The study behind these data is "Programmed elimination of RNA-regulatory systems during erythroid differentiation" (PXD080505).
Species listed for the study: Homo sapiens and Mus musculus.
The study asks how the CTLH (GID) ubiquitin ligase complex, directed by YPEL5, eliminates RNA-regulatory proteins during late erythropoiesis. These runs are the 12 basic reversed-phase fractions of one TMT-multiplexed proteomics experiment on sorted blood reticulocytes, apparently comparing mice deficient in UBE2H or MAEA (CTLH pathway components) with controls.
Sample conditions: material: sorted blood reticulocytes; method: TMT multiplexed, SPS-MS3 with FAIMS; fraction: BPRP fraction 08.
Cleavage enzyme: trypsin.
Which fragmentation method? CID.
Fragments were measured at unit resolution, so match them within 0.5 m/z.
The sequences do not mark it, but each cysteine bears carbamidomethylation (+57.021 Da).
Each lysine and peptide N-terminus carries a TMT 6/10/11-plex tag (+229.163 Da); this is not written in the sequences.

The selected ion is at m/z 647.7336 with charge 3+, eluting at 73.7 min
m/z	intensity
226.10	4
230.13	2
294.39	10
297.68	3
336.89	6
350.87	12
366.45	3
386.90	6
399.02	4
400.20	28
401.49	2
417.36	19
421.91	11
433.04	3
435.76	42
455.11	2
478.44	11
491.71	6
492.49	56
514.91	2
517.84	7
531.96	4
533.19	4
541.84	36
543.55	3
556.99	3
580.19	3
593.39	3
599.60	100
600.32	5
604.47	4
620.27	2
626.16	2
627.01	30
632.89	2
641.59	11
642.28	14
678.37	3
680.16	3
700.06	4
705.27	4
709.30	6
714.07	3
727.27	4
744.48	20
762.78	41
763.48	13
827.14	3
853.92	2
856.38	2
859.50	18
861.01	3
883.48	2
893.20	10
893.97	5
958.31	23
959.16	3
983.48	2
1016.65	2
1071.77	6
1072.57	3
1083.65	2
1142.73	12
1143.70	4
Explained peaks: 417.36 is y3 +QNR; 744.48 is y6 +VID; 859.50 is y7 +D; 1071.77 is y9 +IV; 1142.73 is y10 +A; 294.39 is b1^2+ +K; 350.87 is b2^2+ +L; 435.76 is b4^2+ +VA; 492.49 is b5^2+ +I; 541.84 is b6^2+ +V; 599.60 is b7^2+ +D; 762.78 is b10^2+ +VID; 827.14 is b11^2+ +Q; 400.20 is y3-NH3 or b3^2+; 1143.70 is y10 13C
Assignment: KLVAIVDVIDQNR
Confidence: 99%
PTMs: only the fixed ones; Elemental formula: C81[13C]8H155N21[15N]2O24; Calculated mass: 1940.1824 Da; Mass error: -1.8 ppm; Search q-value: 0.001; Precursor neutral mass: 1940.179 Da; Termini: one end was not made by the enzyme; Stretches of unproven order: V8-D10, N12-R13